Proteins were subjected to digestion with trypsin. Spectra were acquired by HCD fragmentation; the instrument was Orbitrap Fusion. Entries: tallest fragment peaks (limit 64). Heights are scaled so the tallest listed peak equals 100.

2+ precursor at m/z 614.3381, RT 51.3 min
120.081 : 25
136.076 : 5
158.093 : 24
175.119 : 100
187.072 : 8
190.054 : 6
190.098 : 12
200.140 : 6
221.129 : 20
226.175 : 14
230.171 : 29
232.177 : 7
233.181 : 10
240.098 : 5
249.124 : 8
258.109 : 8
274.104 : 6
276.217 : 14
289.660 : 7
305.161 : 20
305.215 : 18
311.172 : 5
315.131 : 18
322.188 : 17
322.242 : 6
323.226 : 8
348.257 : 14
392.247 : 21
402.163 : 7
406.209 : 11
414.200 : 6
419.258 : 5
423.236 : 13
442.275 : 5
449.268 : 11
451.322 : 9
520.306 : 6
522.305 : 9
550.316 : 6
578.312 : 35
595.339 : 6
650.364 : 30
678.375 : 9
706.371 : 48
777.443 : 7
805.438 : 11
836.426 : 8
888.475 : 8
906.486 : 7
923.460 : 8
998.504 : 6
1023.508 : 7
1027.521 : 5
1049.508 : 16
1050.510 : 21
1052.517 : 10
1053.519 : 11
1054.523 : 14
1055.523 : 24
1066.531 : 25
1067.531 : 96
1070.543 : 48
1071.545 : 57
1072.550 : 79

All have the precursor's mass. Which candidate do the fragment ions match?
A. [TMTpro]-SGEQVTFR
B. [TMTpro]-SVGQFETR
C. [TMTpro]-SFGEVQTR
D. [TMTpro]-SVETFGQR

(A)

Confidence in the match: 0.99
Peaks accounted for: 175.119 = y1, 706.371 = b4, 578.312 = b3, 650.364 = y5, 120.081 = imm(F), 158.093 = y1-NH3, 392.247 = b1, 305.161 = y2-NH3, 305.215 = intact tag, 315.131 = GEQ internal, 322.188 = y2, 423.236 = y3, 449.268 = b2, 406.209 = y3-NH3, 805.438 = b5, 678.375 = a4, 522.305 = y4, 836.426 = y7, 888.475 = b6-H2O, 777.443 = a5, 906.486 = b6, 550.316 = a3, 414.200 = GEQV internal